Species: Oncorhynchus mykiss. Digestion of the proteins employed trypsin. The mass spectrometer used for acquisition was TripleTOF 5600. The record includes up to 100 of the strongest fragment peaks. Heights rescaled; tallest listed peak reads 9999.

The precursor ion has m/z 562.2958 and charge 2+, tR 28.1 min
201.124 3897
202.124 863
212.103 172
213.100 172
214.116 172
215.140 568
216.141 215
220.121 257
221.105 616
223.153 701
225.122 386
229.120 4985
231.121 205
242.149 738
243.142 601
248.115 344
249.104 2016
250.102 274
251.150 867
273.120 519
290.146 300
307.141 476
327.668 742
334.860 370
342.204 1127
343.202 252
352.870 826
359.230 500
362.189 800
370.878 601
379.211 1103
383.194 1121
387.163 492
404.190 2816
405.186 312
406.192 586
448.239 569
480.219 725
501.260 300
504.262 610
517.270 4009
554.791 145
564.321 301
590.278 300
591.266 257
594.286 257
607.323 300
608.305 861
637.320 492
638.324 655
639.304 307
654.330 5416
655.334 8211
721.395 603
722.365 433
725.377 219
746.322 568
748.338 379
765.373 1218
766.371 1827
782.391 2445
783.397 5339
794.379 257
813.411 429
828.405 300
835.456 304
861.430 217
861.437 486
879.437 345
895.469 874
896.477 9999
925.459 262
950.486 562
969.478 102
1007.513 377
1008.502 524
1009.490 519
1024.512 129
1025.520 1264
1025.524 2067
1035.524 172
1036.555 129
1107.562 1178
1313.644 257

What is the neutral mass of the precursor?
With 1.00728 as the proton mass, (m/z − 1.00728) × 2 = 1122.577 Da.

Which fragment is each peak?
{"290.146": "y2 +DR", "404.190": "y3 +N", "517.270": "y4 +L", "654.330": "y5 +H", "327.668": "y5^2", "782.391": "y6 +Q", "895.469": "y7 +L", "448.239": "y7^2", "1024.512": "y8 +E", "229.120": "b2 +VE", "342.204": "b3 +L", "607.323": "b5 +QH", "273.120": "y2-NH3", "387.163": "y3-NH3", "765.373": "y6-NH3", "201.124": "a2", "379.211": "LQH internal", "480.219": "HLND internal"}

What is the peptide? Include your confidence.
* VELQHLNDR (almost certain)

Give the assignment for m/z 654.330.
m/z 654.330 represents y5, namely the last 5 residues (HLNDR), charge 1+.

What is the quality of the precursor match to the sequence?
Theory gives m/z 562.2964; the error is then -1.0 ppm.